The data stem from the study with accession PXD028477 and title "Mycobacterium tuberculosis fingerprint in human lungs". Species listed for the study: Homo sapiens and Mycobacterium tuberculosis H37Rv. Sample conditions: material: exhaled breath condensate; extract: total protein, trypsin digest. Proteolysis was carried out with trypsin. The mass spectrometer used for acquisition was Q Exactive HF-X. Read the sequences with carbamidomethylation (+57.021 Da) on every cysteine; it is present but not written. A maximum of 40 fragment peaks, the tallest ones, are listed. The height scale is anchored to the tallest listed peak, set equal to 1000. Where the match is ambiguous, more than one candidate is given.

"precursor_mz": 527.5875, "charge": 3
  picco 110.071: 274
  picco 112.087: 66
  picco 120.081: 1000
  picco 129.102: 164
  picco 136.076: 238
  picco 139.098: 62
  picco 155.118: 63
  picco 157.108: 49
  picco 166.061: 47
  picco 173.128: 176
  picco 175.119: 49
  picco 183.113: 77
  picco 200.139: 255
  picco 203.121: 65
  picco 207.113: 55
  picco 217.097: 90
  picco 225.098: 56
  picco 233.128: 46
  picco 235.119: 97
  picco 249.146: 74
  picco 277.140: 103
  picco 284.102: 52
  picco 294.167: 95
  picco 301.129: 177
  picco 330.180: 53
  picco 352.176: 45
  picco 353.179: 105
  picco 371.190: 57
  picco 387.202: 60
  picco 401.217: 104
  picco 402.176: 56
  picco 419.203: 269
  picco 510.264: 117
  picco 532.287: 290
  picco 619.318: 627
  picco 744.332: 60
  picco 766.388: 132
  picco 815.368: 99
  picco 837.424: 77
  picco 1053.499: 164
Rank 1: NLYHSEAFSIN[-17.0265]FR (likely, 75%)
Neutral mass: 1579.741 Da
Ions assigned:
imm(H): 110.071
imm(R-NH3): 112.087
imm(F): 120.081
imm(Y): 136.076
y1-H2O: 157.108
y1: 175.119
a2: 200.139
int(HS): 225.098
int(YH): 301.129
y3-NH3: 402.176
y3: 419.203
y4: 532.287
y5: 619.318
b6: 744.332
y6: 766.388
b7: 815.368
y7: 837.424
y9: 1053.499